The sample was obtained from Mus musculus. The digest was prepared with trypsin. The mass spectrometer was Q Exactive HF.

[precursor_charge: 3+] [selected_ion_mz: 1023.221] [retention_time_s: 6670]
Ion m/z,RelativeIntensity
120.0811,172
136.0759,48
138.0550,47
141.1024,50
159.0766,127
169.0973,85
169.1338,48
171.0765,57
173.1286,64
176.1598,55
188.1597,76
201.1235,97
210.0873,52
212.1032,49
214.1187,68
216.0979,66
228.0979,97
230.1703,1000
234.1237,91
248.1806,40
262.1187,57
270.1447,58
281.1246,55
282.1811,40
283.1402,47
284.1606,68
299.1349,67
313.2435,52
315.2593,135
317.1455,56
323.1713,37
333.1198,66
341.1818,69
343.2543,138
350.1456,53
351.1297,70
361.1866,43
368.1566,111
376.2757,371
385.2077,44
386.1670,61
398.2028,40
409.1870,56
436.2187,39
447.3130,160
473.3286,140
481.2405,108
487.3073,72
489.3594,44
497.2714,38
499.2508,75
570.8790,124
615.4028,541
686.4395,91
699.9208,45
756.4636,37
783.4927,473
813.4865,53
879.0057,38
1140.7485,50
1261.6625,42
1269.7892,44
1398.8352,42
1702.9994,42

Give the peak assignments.
y1	376.2757
y2	447.3130
y4	615.4028
y5	686.4395
y6	783.4927
y7	1140.7485
y7++	570.8790
y8	1269.7892
y9	1398.8352
y9++	699.9208
y10++	756.4636
y11++	813.4865
y12++	879.0057
b2	159.0766
b3	216.0979
b4	317.1455
b4-H2O	299.1349
b5-H2O	386.1670
b6-H2O	499.2508
int(PA-CO)	141.1024
int(PA)	169.0973
int(SL-CO)	173.1286
int(SL)	201.1235
int(VN)	214.1187
int(NF-CO)	234.1237
int(NF)	262.1187
int(VNF)	361.1866
int(NFF)	409.1870
int(EK[TMT6plex])	487.3073
immonium F	120.0811
intact tag	230.1703

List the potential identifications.
SAGTSLVNFFSSLMNLEEK[TMT6plex]PAPAAK[TMT6plex], probability 0.99

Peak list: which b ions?
b2, b3 and b4.

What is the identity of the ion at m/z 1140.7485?
The signal at m/z 1140.7485 is annotated y7: the last 7 residues (KPAPAAK), charge 1+.